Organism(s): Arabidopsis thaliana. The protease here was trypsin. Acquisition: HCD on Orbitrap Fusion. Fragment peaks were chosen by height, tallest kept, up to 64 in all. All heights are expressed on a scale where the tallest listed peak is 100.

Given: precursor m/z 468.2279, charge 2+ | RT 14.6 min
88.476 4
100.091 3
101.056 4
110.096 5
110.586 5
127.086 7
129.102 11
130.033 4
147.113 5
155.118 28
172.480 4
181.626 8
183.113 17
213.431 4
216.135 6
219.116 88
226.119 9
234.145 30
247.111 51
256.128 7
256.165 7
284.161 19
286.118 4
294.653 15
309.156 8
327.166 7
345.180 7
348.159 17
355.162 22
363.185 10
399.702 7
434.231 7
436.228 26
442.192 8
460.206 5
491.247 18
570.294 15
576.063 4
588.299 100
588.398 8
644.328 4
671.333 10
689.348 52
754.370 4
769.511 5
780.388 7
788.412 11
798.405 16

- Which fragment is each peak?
  129.102 (y1-H2O+) | 147.113 (y1+) | 183.113 (b2-CH4SO+) | 216.135 (y2-H2O+) | 219.116 (a2+) | 226.119 (int PGA) | 234.145 (y2+) | 247.111 (b2+) | 256.128 (int TPG) | 284.161 (b3-CH4SO+) | 294.653 (y6++) | 327.166 (int TPGA) | 345.180 (y7++) | 348.159 (b3+) | 355.162 (int PGAE) | 363.185 (y3+) | 436.228 (parent-CH4SO++) | 442.192 (int PGAES) | 491.247 (y5+) | 570.294 (y6-H2O+) | 588.299 (y6+) | 671.333 (y7-H2O+) | 689.348 (y7+) | 788.412 (y8+)

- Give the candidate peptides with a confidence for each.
  1) M[Oxidation]VTPGAESK 99%